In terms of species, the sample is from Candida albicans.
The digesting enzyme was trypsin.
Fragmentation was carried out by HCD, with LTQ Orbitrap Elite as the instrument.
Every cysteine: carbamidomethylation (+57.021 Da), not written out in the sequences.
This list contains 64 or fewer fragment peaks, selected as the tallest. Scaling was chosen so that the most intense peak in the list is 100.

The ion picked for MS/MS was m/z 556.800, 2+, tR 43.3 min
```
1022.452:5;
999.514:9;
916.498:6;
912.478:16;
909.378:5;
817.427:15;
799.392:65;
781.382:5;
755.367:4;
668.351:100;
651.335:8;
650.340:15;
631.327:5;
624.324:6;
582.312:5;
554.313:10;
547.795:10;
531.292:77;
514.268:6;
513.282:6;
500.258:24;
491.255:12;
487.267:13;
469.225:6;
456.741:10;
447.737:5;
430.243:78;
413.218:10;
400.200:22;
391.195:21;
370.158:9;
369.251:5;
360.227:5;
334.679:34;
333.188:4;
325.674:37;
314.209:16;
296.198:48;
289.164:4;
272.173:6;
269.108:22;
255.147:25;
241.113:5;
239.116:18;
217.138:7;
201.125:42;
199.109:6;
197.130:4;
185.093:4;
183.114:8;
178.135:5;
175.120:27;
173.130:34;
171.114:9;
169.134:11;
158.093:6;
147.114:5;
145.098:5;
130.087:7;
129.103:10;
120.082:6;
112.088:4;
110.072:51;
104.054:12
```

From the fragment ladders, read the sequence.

The precursor sits at m/z 556.800 with charge 2+, so the neutral mass is 1111.585 Da.

y series, read from the C-terminus, starting from water plus a proton (19.018):
y1 175.120: +156.102 = R
y3 333.188: +158.068 = a gap that fits A + S, or G + T (order open)
y4 430.243: +97.055 = P
y5 531.292: +101.049 = T
y6 668.351: +137.059 = H
y7 799.392: +131.041 = M
y8 912.478: +113.086 = L/I
y9 999.514: +87.036 = S
Going from the last y ion to the whole peptide (MH+): 113.08 = L/I

b series from the N-terminal end, starting value H+ (1.007):
b2 201.125: +200.118 = a gap that fits L/I + S, or T + V (order open)
b3 314.209: +113.084 = L/I
b5 582.312: +268.103 = a gap that fits H + M (order open)

Combined: LSLMHTP(158.068 Da)R. These steps give only the mass of each gap. L stands for leucine or isoleucine, which have the same mass.

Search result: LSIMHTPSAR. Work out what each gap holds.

- SA: calculated 158.069, observed 158.068
Total: 1111.581 Da calculated, 1111.585 Da from the precursor.

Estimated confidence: high
Interpreted peaks: y1 +R at 175.12 | y3 +SA at 333.19 | y4 +P at 430.24 | y5 +T at 531.29 | y6 +H at 668.35 | y6²⁺ at 334.68 | y7 +M at 799.39 | y7²⁺ at 400.20 | y8 +I at 912.48 | y8²⁺ at 456.74 | y9 +S at 999.51 | y9²⁺ at 500.26 | b2 +LS at 201.13 | b3 +I at 314.21 | b5 +MH at 582.31 | y1-NH3 at 158.09 | y4-NH3 at 413.22 | y5-H2O at 513.28 | y5-NH3 at 514.27 | y6-H2O at 650.34 | y6-H2O²⁺ at 325.67 | y7-H2O at 781.38 | y7-H2O²⁺ at 391.20 | y8-H2O²⁺ at 447.74 | y9-H2O²⁺ at 491.26 | b2-H2O at 183.11 | b3-H2O at 296.20 | a2 at 173.13 | a5 at 554.31 | prec-H2O²⁺ at 547.80 | internal TP-CO at 171.11 | internal PS at 185.09 | internal TP at 199.11 | internal HT at 239.12 | internal MH-CO at 241.11 | internal MH at 269.11 | internal MHT at 370.16 | internal SIMH at 469.23 | imm(M) at 104.05 | imm(H) at 110.07 | imm(R-NH3) at 112.09